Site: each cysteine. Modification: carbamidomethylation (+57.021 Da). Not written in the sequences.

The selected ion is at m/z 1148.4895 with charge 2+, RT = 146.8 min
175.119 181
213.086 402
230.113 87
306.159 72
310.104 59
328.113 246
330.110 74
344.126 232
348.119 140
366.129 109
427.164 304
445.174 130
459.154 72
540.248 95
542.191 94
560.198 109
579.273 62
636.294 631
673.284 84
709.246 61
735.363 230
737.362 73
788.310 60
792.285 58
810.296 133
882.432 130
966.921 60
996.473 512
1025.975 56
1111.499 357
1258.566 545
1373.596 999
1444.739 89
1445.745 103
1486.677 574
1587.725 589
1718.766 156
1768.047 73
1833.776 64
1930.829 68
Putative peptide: YSDPDMTIDFDNFVGCLMR (confidence 99%)
Modifications: only the fixed ones; Calculated monoisotopic mass: 2294.9646 Da; Matched intensity: 85%; Cleavages seen: 15 of 18; Precursor neutral mass: 2294.964 Da; Order not shown by the fragments: Y1-D3, C16-L17
Peak annotations: 1373.60: y11; 636.29: y5; 1587.73: y13; 1486.68: y12; 1258.57: y10; 996.47: y8; 213.09: DP internal; 1111.50: y9; 328.11: DPD internal; 344.13: PDM internal; 735.36: y6; 175.12: y1; 1718.77: y14; 348.12: b3-H2O; 810.30: b7; 445.17: b4-H2O; 882.43: y7; 366.13: b3; 560.20: b5-H2O; 673.28: PDMTID internal; 459.15: DPDM internal; 306.16: y2; 1930.83: y16; 1833.78: y15; 579.27: y4; 709.25: b6; 792.29: b7-H2O

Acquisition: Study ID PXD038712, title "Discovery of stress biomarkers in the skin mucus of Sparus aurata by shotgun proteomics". Sampled organism(s): Sparus aurata. Recorded for this sample: material: skin mucus; treatment: hypoxia. enzyme=trypsin. Source instrument: Q Exactive.